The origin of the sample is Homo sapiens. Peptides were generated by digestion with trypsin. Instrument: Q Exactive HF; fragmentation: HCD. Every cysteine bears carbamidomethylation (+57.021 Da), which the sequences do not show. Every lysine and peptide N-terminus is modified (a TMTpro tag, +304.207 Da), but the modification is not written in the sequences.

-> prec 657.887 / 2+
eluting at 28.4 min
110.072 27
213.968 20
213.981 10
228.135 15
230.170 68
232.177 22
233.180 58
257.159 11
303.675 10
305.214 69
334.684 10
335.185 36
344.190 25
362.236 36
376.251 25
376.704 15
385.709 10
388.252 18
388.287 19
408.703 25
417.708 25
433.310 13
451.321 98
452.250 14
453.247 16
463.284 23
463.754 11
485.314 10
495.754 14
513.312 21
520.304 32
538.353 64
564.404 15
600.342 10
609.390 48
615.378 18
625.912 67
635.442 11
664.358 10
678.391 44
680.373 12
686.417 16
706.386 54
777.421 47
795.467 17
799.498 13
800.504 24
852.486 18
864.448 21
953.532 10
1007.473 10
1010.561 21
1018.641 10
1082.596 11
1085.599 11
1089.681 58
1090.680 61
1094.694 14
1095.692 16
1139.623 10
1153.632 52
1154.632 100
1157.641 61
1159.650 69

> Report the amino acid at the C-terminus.
Lysine, i.e. K.

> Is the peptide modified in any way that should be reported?
None.

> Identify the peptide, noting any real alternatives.
GTGWASK
Posterior probability: 99%
Close rivals: n/a

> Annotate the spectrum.
451.321 y1, 305.214 whole tag, 538.353 y2, 706.386 b4, 609.390 y3, 777.421 b5, 678.391 a4, 362.236 b1, 520.304 b3, 463.284 b2, 864.448 b6, 852.486 y5, 795.467 y4, 433.310 y1-H2O, 953.532 y6

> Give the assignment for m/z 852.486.
What appears at m/z 852.486 is y5, namely the last 5 residues (GWASK), charge 1+.

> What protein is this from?
Protein PRRC2A (PRRC2A, P48634), residues 83 to 89 (not unique: other genes encoding it, 1).

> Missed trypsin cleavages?
Count: 0.